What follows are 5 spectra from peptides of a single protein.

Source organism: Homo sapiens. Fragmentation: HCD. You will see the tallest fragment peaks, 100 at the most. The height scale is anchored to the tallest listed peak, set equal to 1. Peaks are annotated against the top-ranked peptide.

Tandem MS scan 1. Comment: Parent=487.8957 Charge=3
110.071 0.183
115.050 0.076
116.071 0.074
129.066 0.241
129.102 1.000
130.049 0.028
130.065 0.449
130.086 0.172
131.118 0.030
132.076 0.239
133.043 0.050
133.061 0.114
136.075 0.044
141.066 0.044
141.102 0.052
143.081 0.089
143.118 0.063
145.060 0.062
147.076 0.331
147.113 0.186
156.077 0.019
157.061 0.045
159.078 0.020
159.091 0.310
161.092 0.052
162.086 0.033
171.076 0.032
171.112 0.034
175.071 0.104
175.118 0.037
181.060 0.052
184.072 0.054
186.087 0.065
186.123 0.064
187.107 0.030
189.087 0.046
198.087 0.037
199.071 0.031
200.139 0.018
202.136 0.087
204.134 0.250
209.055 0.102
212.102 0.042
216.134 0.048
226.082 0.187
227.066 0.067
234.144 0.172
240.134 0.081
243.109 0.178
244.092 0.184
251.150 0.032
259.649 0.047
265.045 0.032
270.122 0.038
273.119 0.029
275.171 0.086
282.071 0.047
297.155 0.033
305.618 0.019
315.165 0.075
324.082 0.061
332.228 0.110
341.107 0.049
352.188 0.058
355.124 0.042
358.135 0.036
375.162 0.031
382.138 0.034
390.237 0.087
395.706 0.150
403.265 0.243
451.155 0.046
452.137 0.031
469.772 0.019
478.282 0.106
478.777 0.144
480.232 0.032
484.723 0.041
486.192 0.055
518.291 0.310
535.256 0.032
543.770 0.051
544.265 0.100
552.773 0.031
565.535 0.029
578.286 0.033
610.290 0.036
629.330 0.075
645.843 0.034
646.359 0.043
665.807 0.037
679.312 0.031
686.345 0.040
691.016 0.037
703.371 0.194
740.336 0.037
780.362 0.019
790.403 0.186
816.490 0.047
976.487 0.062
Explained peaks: 129.102 -> y1-18 | 130.086 -> y1-17 | 147.113 -> y1 | 159.091 -> immonium W | 186.123 -> y2-18 | 187.107 -> y2-17 | 202.136 -> y4(2+) | 204.134 -> y2 | 226.082 -> b2-17 | 243.109 -> b2 | 259.649 -> y5(2+) | 273.119 -> internal SGQ | 315.165 -> y6-17(2+) | 332.228 -> y3 | 341.107 -> b3-17 | 352.188 -> y7(2+) | 358.135 -> b3 | 395.706 -> y8(2+) | 403.265 -> y4 | 480.232 -> y9-17(2+) | 486.192 -> b4 | 518.291 -> y5 | 543.770 -> y10-18(2+) | 544.265 -> y10-17(2+) | 552.773 -> y10(2+) | 610.290 -> y11(2+) | 629.330 -> y6-17 | 665.807 -> y12-17(2+) | 686.345 -> y7-17 | 703.371 -> y7 | 790.403 -> y8 | 976.487 -> y9
Hits:
#1 NQDQWSGQN[+0.9840]AKGK [99%]

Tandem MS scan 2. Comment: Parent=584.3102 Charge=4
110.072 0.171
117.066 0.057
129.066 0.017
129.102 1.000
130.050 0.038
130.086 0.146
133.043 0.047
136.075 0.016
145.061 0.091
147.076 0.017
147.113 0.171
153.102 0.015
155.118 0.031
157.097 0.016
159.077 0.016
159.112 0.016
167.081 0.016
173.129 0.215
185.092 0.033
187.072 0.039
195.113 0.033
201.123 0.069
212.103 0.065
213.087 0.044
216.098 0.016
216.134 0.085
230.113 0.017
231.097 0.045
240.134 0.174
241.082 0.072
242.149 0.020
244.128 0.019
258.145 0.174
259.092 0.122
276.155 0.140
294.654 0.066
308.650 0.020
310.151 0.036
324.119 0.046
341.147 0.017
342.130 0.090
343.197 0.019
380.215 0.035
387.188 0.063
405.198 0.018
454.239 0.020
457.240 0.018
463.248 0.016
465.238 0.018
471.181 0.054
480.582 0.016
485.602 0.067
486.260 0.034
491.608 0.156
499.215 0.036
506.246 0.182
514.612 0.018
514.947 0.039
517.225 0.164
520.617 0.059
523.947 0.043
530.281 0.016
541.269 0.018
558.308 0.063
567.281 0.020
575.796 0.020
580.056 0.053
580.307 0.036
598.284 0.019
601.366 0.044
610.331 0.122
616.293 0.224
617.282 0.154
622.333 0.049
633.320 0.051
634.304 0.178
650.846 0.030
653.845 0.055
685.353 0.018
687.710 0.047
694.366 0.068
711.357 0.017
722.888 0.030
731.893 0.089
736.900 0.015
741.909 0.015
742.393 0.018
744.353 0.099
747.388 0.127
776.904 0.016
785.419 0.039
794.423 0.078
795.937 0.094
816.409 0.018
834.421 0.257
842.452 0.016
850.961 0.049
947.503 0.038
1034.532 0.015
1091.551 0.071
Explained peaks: 117.066 -> a2 | 129.102 -> y1-18 | 130.086 -> y1-17 | 145.061 -> b2 | 147.113 -> y1 | 157.097 -> internal GV | 159.077 -> internal GE-28 | 173.129 -> internal SI-28 | 187.072 -> internal GE | 201.123 -> internal SI | 212.103 -> internal QT-18 | 213.087 -> internal TE-18 | 216.134 -> internal SK | 230.113 -> internal QT | 231.097 -> internal TE | 241.082 -> internal EE-18 | 242.149 -> internal IQ | 244.128 -> internal KD | 258.145 -> y2-18 | 259.092 -> internal EE | 276.155 -> y2 | 308.650 -> b6(2+) | 343.197 -> internal KDV | 387.188 -> y3-18 | 405.198 -> y3 | 463.248 -> b14(3+) | 465.238 -> b9(2+) | 499.215 -> b5-18 | 506.246 -> y4 | 517.225 -> b5 | 580.056 -> precursor-17(4+) | 580.307 -> precursor-17(4+) isotope | 598.284 -> b6-18 | 610.331 -> y11(2+) | 616.293 -> b6 | 617.282 -> y5-17 | 622.333 -> b12(2+) | 634.304 -> y5 | 650.846 -> b13(2+) | 653.845 -> y12(2+) | 685.353 -> b14-18(2+) | 687.710 -> y19(3+) | 694.366 -> b14(2+) | 722.888 -> y14-18(2+) | 731.893 -> y14(2+) | 742.393 -> b15-17(2+) | 744.353 -> b7 | 747.388 -> y6 | 785.419 -> b16-18(2+) | 794.423 -> b16(2+) | 795.937 -> y15(2+) | 816.409 -> y7-18 | 834.421 -> y7 | 842.452 -> b17-17(2+) | 850.961 -> b17(2+) | 947.503 -> y8 | 1034.532 -> y9 | 1091.551 -> y10
Hits:
#1 SGEKDVQKGVSKGSISIQTEEK [99%]

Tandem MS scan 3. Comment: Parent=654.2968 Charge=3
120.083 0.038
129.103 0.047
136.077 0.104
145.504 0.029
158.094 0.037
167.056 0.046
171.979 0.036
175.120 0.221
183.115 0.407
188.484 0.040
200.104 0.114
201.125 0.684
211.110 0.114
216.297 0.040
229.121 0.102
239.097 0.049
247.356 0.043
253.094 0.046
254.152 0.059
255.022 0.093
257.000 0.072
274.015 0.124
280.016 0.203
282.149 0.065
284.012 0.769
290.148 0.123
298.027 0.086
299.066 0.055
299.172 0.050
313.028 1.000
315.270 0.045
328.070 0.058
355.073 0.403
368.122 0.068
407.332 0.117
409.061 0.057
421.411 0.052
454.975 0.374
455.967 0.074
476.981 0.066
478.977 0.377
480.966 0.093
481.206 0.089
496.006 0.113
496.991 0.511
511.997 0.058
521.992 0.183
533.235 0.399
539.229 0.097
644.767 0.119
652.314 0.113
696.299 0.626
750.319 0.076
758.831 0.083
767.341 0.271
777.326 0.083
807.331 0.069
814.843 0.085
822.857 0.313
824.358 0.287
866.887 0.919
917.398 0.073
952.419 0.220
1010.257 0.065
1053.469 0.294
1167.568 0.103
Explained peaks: 136.077 -> immonium Y | 158.094 -> y1-17 | 175.120 -> y1 | 200.104 -> internal AQ | 201.125 -> a2 | 211.110 -> b2-18 | 229.121 -> b2 | 253.094 -> internal DH | 282.149 -> b3-18 | 290.148 -> y2 | 299.172 -> internal VAQ | 368.122 -> internal DDH | 481.206 -> internal DDHL | 533.235 -> y4 | 652.314 -> y10(2+) | 696.299 -> y5 | 758.831 -> y12-17(2+) | 767.341 -> y12(2+) | 777.326 -> b7-18 | 807.331 -> y6-17 | 822.857 -> y13-17(2+) | 824.358 -> y6 | 866.887 -> y14(2+) | 952.419 -> y7 | 1053.469 -> y8
Hits:
#1 EVAQDDHLTQQYNEDR [99%]

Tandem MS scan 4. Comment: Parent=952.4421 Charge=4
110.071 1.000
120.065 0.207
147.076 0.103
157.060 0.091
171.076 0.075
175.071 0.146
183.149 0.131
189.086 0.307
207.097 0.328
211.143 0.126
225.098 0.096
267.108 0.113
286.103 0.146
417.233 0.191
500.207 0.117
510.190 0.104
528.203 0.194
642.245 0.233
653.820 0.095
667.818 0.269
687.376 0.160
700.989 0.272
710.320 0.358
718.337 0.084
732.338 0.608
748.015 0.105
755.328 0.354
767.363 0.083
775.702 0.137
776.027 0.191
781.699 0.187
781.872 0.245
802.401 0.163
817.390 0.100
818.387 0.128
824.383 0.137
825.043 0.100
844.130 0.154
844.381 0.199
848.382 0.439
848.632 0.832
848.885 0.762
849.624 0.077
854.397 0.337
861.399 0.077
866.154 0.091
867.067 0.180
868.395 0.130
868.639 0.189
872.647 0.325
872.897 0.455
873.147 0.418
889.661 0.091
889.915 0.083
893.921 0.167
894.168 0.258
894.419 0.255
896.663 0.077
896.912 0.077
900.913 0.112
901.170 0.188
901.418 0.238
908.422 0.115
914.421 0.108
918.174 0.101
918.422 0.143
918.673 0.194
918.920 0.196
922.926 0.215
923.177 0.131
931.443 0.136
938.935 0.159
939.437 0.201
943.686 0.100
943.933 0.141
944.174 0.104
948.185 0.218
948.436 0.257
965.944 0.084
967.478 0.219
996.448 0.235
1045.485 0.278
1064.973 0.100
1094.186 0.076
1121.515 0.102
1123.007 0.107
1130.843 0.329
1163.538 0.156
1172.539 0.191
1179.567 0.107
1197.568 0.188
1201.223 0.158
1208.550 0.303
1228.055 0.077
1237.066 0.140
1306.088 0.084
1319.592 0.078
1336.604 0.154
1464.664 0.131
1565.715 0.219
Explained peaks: 110.071 -> immonium H | 120.065 -> y1 | 147.076 -> a2 | 157.060 -> b2-18 | 175.071 -> b2 | 183.149 -> internal PI-28 | 189.086 -> y2-18 | 207.097 -> y2 | 211.143 -> internal PI | 225.098 -> internal SH | 267.108 -> internal EH | 286.103 -> b3-18 | 417.233 -> y4 | 500.207 -> a5 | 510.190 -> b5-18 | 528.203 -> b5 | 642.245 -> b6 | 667.818 -> b12(2+) | 687.376 -> y6 | 710.320 -> b19(3+) | 732.338 -> b13(2+) | 748.015 -> b20(3+) | 755.328 -> b7 | 781.699 -> b21(3+) | 781.872 -> b14(2+) | 802.401 -> y7 | 817.390 -> b15(2+) | 824.383 -> b22(3+) | 825.043 -> y21(3+) | 854.397 -> b8 | 867.067 -> b23(3+) | 914.421 -> y8-17 | 931.443 -> y8 | 938.935 -> b17(2+) | 939.437 -> b17(2+) isotope | 948.185 -> precursor-17(4+) | 948.436 -> precursor-17(4+) isotope | 965.944 -> y16(2+) | 967.478 -> b9 | 996.448 -> b18(2+) | 1045.485 -> y9 | 1064.973 -> b19(2+) | 1121.515 -> b20(2+) | 1123.007 -> y19(2+) | 1130.843 -> b29(3+) | 1163.538 -> b21-17(2+) | 1172.539 -> y20(2+) | 1179.567 -> b11-18 | 1197.568 -> b11 | 1208.550 -> y10 | 1228.055 -> y21-18(2+) | 1237.066 -> y21(2+) | 1319.592 -> y11-17 | 1336.604 -> y11 | 1464.664 -> y12 | 1565.715 -> y13
Hits:
#1 SSESHNIVITEHEVAQDDHLTQQYNEDRNPIST [99%]

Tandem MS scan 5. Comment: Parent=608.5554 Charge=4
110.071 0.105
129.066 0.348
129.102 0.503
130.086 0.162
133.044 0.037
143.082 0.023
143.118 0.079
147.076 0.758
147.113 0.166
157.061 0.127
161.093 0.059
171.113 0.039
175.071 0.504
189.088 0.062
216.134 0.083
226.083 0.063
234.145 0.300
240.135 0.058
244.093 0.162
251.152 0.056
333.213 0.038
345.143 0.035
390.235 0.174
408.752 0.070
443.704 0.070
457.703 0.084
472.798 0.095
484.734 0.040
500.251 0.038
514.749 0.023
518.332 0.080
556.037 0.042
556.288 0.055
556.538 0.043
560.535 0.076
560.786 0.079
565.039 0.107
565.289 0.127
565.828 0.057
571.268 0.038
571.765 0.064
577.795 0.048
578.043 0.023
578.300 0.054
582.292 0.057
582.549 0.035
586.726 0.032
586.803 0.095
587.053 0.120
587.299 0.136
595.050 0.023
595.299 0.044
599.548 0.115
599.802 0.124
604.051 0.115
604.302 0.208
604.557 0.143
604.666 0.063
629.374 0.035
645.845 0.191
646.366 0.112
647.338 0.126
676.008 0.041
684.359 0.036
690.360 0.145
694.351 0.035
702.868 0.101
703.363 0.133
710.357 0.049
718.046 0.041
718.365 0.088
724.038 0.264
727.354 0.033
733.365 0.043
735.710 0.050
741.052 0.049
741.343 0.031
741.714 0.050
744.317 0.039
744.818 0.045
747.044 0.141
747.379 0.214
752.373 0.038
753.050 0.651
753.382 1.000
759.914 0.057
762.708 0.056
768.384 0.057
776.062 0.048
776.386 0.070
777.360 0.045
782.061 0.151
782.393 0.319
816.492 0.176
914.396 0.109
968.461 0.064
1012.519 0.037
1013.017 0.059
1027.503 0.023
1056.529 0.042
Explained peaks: 110.071 -> immonium H | 129.102 -> y1-18 | 130.086 -> y1-17 | 133.044 -> immonium C(cam) | 143.118 -> internal GI-28 | 147.076 -> a2 | 147.113 -> y1 | 157.061 -> b2-18 | 161.093 -> internal ST-28 | 171.113 -> internal GI | 175.071 -> b2 | 189.088 -> internal ST | 216.134 -> y6(3+) | 234.145 -> y2 | 244.093 -> b3-18 | 251.152 -> y5-17(2+) | 333.213 -> y3 | 345.143 -> b4-18 | 390.235 -> y4 | 408.752 -> y8(2+) | 457.703 -> b8(2+) | 472.798 -> y9(2+) | 518.332 -> y5 | 565.039 -> y20(4+) | 565.289 -> y20(4+) isotope | 565.828 -> y11(2+) | 571.268 -> b10(2+) | 604.051 -> precursor-18(4+) | 604.302 -> precursor-17(4+) | 604.557 -> precursor-17(4+) isotope | 645.845 -> y12(2+) | 647.338 -> y17(3+) | 690.360 -> y18(3+) | 694.351 -> y13-17(2+) | 702.868 -> y13(2+) | 724.038 -> y19(3+) | 733.365 -> b20(3+) | 744.317 -> b13(2+) | 744.818 -> b13(2+) isotope | 753.050 -> y20(3+) | 753.382 -> y20(3+) isotope | 782.061 -> y21(3+) | 782.393 -> y21(3+) isotope | 816.492 -> y8 | 914.396 -> b8
Hits:
#1 SSSTEERHLNC[+57.0215]GEKGIQKGVSK [99%]

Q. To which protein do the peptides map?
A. Semenogelin-2 (SEMG2, Q02383).

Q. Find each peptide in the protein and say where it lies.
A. SSSTEERHLNCGEKGIQKGVSK (350-371), SGEKDVQKGVSKGSISIQTEEK (420-441), NQDQWSGQNAKGK (514-526), SSESHNIVITEHEVAQDDHLTQQYNEDRNPIST (550-582), EVAQDDHLTQQYNEDR (562-577).

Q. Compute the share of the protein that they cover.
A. Coverage 15% (90/582 residues).